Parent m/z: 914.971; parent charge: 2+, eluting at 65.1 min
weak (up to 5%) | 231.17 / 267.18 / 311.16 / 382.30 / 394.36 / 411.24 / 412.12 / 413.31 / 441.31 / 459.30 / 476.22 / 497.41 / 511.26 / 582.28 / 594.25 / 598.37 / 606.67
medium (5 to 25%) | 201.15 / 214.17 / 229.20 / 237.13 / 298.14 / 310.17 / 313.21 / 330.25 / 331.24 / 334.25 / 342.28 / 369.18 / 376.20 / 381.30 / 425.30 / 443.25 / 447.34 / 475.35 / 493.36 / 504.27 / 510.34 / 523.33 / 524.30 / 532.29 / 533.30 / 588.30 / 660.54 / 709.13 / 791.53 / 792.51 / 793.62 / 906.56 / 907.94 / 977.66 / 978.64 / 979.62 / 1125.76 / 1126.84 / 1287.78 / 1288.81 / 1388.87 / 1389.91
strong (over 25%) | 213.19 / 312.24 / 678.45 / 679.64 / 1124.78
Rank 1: VLVETYFADIPAEAYK - very strong, 99%
Calculated monoisotopic mass: 1827.9295 Da
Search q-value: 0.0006
Neutral mass: 1827.927 Da
Peptide ends: one end was not made by the enzyme
Order not fixed by the main ion series: V1-L2, P11-A12, Y15-K16
What each peak is:
* 213.19 = b2
* 310.17 = y2
* 312.24 = b3
* 381.30 = y3
* 382.30 = y3 iso1
* 441.31 = b4
* 493.36 = y4-17
* 510.34 = y4
* 524.30 = b5-18
* 678.45 = y6
* 679.64 = y6 iso1
* 791.53 = y7
* 792.51 = y7 iso1
* 906.56 = y8
* 977.66 = y9
* 978.64 = y9 iso1
* 1124.78 = y10
* 1125.76 = y10 iso1
* 1287.78 = y11
* 1288.81 = y11 iso1
* 1388.87 = y12
* 1389.91 = y12 iso1

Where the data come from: Sample from Arabidopsis thaliana. Sample conditions: genotype: DCS4 overexpression (Flag tag); treatment: immunoprecipitation bait DCS4 (Flag tag). Enzymatic digestion was performed using trypsin. Data were collected with HCD fragmentation on Orbitrap Fusion. Fragments were measured at unit resolution, so match them within 0.5 m/z.